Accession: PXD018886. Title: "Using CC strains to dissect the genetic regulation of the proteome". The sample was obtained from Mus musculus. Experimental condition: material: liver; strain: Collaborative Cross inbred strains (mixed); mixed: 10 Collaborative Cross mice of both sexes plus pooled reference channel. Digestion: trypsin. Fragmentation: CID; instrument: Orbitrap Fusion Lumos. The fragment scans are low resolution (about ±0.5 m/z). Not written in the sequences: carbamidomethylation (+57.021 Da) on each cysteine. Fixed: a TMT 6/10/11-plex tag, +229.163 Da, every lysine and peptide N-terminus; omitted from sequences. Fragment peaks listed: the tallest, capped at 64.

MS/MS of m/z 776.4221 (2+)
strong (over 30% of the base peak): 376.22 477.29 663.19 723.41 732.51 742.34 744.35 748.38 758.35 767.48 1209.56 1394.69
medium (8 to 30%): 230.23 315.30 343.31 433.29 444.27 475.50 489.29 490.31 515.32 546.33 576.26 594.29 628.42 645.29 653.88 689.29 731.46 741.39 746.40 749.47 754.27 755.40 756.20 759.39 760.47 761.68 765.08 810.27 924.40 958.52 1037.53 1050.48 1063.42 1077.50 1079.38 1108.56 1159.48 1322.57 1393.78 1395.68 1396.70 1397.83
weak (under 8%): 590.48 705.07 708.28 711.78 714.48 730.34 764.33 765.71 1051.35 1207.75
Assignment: ITALNSESNFAR - 99%
Modified residues: only the fixed ones
Cleavages seen: 8 of 11
Species: Mus musculus
Observed mass: 1550.830 Da
Termini: one end was not made by the enzyme
Peak labels:
a1+: 315.30
b1+: 343.31
y3-NH3+: 376.22
b2+: 444.27
y4-H2O+: 489.29
y4-NH3+: 490.31
b3+: 515.32
y5-H2O+: 576.26
y5+: 594.29
b4+: 628.42
a5+: 714.48
y6+: 723.41
b5+: 742.34
precursor-H2O++: 767.48
y7+: 810.27
y8+: 924.40
b7+: 958.52
y9+: 1037.53
y10+: 1108.56
b9+: 1159.48
y11+: 1209.56